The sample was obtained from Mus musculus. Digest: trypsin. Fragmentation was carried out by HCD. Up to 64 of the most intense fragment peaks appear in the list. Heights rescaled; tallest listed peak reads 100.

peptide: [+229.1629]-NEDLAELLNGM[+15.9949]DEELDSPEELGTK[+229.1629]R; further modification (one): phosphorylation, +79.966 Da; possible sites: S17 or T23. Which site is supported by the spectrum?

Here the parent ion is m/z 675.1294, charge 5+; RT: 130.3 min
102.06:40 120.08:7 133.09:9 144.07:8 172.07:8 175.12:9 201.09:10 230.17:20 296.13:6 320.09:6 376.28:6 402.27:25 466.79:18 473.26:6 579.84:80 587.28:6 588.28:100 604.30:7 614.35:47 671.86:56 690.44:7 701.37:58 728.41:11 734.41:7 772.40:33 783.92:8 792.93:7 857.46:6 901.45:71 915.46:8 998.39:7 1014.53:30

The position is S17, as in [+229.1629]-NEDLAELLNGM[+15.9949]DEELDS[+79.9663]PEELGTK[+229.1629]R. What is seen for y5 2+ at 402.27, y6 2+ at 466.79 and y8 2+ at 579.84 fits S17 and does not fit T23.

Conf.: 0.99
Identified fragments: imm. E (102.06), internal NG (172.07), y1 (175.12), internal AE (201.09), intact tag (230.17), internal GM[+15.9949]D (320.09), y5 2+ (402.27), y6 2+ (466.79), b2 (473.26), y8 2+ (579.84), b3 (588.28), y9-H3PO4 2+ (614.35), y10-H3PO4 2+ (671.86), y4 (690.44), b4 (701.37), y11-H3PO4 2+ (728.41), b5 (772.40), y12-H3PO4 2+ (792.93), b6 (901.45), b7 (1014.53)